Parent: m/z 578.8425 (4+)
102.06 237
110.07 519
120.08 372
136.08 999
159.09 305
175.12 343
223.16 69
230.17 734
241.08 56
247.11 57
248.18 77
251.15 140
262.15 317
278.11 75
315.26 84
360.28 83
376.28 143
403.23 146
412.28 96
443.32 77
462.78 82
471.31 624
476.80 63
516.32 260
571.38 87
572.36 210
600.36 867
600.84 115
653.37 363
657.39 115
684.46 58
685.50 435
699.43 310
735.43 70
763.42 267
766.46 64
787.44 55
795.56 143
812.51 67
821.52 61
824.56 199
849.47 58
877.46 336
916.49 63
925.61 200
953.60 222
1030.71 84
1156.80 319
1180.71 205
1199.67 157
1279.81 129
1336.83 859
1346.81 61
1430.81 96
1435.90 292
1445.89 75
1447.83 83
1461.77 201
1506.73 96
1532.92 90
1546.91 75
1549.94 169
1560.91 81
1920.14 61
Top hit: [TMT6plex]-LQEYNVGGK[TMT6plex]VIHLVER
Conf.: near certain
Modifications: a TMT 6/10/11-plex tag on the N-terminus and a TMT 6/10/11-plex tag on K9; Elemental formula: C99[13C]8H176N26[15N]2O28; Monoisotopic mass: 2311.3418 Da; Precursor error: -0.4 ppm; Bond coverage: 12 of 15; Source protein: Large proline-rich protein BAG6 (BAG6, P46379); Residues: 72-87; Taxon: Homo sapiens; Precursor neutral mass: 2311.341 Da; Order taken from the database: L1-Q2, G8-K9, V14-E15
Peak identities:
102.06	Imm-E
110.07	Imm-H
136.08	Imm-Y
175.12	y1
223.16	internal-IH-CO
230.17	cleaved tag
251.15	internal-IH
278.11	internal-YN
315.26	a1
403.23	y3
443.32	a2
471.31	b2
516.32	y4
571.38	internal-VGGK[TMT6plex]
572.36	a3
600.36	b3
653.37	y5
735.43	a4
763.42	b4
766.46	y6
849.47	a5
877.46	b5
1279.81	y9
1336.83	y10
1430.81	b9-NH3
1435.90	y11
1447.83	b9
1532.92	y12-NH3
1546.91	b10
1549.94	y12

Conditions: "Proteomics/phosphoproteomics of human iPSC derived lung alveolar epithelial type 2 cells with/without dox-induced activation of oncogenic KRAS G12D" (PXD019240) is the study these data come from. Taxonomy: Homo sapiens. Experimental condition: strain: iPSC line with NKX2-1 GFP and SFTPC tdTomato reporters; material: iPSC-derived alveolar epithelial type 2 cells; genotype: doxycycline-inducible KRAS G12D in AAVS1; extract: whole proteome; tmt mix: doxycycline vs vehicle. Digestion protease: trypsin. Instrument for these spectra: Q Exactive HF-X. Fragment peaks have been charge-reduced to 1+ wherever their charge could be determined.